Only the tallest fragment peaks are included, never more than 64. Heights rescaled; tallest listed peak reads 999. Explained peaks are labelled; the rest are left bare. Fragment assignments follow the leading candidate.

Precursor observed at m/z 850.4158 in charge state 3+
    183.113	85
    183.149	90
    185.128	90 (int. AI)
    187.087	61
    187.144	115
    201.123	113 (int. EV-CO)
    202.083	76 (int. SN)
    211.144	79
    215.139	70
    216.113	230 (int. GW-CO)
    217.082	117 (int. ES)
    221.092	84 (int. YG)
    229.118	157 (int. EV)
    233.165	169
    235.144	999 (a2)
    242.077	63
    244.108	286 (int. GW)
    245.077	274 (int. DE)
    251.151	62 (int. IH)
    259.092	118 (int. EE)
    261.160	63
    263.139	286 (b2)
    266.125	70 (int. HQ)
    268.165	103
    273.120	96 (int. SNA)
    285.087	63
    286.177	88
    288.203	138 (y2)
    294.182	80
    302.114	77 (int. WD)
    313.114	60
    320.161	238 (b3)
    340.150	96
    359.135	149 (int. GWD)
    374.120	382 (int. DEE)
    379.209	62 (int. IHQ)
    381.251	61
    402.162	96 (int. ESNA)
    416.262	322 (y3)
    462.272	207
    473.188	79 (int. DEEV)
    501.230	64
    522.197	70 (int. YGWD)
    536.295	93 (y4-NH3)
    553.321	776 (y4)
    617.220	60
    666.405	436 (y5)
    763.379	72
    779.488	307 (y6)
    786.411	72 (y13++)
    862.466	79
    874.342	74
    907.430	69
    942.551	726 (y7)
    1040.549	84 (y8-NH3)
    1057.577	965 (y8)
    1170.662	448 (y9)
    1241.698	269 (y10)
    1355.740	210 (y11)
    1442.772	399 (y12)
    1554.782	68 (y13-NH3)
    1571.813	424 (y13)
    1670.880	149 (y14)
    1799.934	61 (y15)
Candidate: VYGWDEEVESNAIDYLIHQLR
P(correct): 99%
Close rivals: none
Formula: C115H169N29O37
Precursor error: +0.8 ppm
Intensity explained: 84%
Bonds covered: 16 of 20
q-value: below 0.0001
Protein match: DNA-binding response regulator (CT0194, Q8KFX6)
Position in protein: 178-198
Protein's organism: Chlorobaculum tepidum
Precursor neutral mass: 2548.226 Da

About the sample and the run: The sample was taken from Chlorobaculum tepidum TLS. Conditions of this sample: material: whole cell lysate; time: 40 hours post incubation. The proteins underwent trypsin digestion. Precursors were fragmented using HCD.